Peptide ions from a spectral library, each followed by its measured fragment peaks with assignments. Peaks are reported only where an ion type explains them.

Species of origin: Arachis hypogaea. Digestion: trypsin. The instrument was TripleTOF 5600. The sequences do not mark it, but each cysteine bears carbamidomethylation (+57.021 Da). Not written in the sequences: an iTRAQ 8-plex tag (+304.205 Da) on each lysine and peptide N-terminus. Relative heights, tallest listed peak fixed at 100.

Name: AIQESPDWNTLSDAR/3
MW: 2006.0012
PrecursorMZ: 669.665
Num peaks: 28
158.093 6 y1-NH3
159.094 39 imm W
175.120 17 y1
185.092 8 int SP
213.090 20 int PD
229.133 6 y2-NH3
242.153 4 int IQ
246.157 57 y2
305.213 10 whole tag
376.249 100 b1
431.186 4 y4-NH3
448.217 14 y4
461.344 10 a2
489.331 59 b2
561.303 11 y5
617.391 24 b3
662.353 21 y6
746.439 22 b4
759.361 7 y7-NH3
776.397 18 y7
815.446 5 b5-H2O
833.468 14 b5
945.456 9 y8-NH3
962.475 29 y8
1045.543 10 b7
1077.497 6 y9
1174.561 12 y10
1261.564 4 y11
Confidence in the match: high, 99%

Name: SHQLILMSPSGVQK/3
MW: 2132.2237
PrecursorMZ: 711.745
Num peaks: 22
110.071 10 imm H
185.092 10 int SP
392.246 16 b1
451.319 43 y1
501.303 12 a2
529.312 18 b2
562.357 15 y2-NH3
564.325 11 b7++
579.368 23 y2
657.364 97 b3
678.443 10 y3
735.481 13 y4
770.443 100 b4
822.487 14 y5
883.536 72 b5
919.547 25 y6
996.606 43 b6
1006.578 36 y7
1137.642 13 y8
1197.671 10 b8-NH3
1214.674 10 b8
1250.724 14 y9
Confidence in the match: high, 99%

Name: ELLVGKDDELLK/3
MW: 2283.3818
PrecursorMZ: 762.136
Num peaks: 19
406.256 9 a1
434.254 100 b1
451.315 43 y1
519.346 12 a2
547.347 46 b2
564.400 25 y2
632.427 13 a3
660.432 32 b3
660.455 11 y3-NH3
677.494 11 y3
720.383 7 int GKDD
759.492 34 b4
806.536 13 y4
861.001 10 b10++
921.569 14 y5
1248.811 8 b6
1363.828 11 b7
1478.853 20 b8
1607.925 12 b9
Confidence in the match: high, 99%

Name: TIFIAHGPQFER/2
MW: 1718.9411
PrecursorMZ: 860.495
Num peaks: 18
110.073 5 imm H
304.165 3 y2
305.215 11 whole tag
406.254 6 b1
491.348 4 a2
501.330 5 b2-H2O
519.350 6 b2
638.407 3 a3
666.420 11 b3
733.363 10 y6
779.498 8 b4
851.460 4 p-H2O++
870.422 8 y7
987.607 4 b6
1044.620 3 b7
1054.540 9 y9
1201.602 11 y10
1719.958 100 p
Confidence in the match: high, 99%

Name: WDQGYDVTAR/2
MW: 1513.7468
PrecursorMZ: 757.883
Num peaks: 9
136.076 32 imm Y
175.121 55 y1
446.266 74 y4
463.289 26 a1
491.290 28 b1
606.316 71 b2
781.394 44 y7
909.439 100 y8
1069.478 79 b6
Confidence in the match: high, 98%